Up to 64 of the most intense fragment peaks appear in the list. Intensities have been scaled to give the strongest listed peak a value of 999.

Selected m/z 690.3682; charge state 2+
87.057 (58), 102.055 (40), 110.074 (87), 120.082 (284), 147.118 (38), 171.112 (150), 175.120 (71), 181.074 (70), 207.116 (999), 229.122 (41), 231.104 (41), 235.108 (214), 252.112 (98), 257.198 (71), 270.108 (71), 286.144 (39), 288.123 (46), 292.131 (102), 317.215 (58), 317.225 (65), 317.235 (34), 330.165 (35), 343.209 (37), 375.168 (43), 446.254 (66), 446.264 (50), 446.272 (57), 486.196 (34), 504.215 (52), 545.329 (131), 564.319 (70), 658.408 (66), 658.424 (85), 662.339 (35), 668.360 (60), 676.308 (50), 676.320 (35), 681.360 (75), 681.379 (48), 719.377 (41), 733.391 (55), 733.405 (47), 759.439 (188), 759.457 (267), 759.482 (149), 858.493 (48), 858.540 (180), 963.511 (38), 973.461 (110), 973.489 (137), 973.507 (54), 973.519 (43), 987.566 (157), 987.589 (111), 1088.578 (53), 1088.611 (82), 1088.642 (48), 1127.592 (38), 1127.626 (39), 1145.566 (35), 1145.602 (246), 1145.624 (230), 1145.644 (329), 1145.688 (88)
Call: SFGTEVTIVEGLK
Confidence: 99%
Alternatives: none
Chemical formula: C62H102N14O21 | Monoisotopic mass: 1378.7344 Da | Neutral mass: 1378.722 Da | Order taken from the database: S1-F2, G11-K13
Interpreted peaks: 317.22 -> y3, 446.26 -> y4, 545.33 -> y5, 658.41 -> y6, 759.46 -> y7, 858.54 -> y8, 987.57 -> y9, 1088.61 -> y10, 1145.64 -> y11, 235.11 -> b2, 292.13 -> b3, 1127.63 -> y11-H2O, 564.32 -> y11-H2O(2+), 375.17 -> b4-H2O, 504.22 -> b5-H2O, 207.12 -> a2, 681.36 -> precursor-H2O(2+), 171.11 -> GL internal, 330.17 -> TEV internal, 102.06 -> E immonium, 120.08 -> F immonium

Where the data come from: Biological source: Streptomyces globisporus. Recorded for this sample: material: mycelium; setting: rhizosphere isolate of wild medicinal plants; medium: ISP-4 broth; time: 3 days growth; extract: intracellular proteins, tryptic digest. Proteolytic enzyme: trypsin. Spectra were acquired on TripleTOF 5600.